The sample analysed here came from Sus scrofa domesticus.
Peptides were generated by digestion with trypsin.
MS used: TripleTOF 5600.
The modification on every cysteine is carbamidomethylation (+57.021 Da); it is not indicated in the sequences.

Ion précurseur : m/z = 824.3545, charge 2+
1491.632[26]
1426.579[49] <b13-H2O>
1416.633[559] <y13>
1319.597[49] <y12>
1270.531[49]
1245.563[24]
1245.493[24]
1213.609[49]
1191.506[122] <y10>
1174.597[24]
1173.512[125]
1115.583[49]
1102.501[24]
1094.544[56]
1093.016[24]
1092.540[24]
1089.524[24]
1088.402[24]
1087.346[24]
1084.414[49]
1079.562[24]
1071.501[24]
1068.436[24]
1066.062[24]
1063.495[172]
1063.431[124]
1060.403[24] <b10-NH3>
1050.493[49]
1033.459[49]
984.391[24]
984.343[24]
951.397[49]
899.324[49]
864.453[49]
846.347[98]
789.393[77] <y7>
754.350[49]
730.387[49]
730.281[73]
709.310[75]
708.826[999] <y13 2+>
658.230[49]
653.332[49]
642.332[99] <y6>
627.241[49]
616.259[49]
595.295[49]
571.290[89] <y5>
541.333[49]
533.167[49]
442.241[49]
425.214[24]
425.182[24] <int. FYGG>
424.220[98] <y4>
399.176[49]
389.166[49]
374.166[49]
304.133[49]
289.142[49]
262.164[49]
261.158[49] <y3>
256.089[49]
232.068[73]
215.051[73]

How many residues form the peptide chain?
Number of residues: 15.

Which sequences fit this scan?
ACPGAQCNFAFYGGK, probability 99%

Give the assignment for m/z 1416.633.
m/z 1416.633 is y13: the last 13 residues (PGAQCNFAFYGGK), charge 1+.

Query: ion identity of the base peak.
Peak at m/z 708.826, assigned y13 2+: the last 13 residues (PGAQCNFAFYGGK), charge 2+.

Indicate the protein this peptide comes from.
Choline transporter-like protein (SLC44A5, A0A8D1FWG0), residues 437 to 451; it is shared, with other genes numbering 6.

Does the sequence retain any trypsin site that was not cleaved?
None present.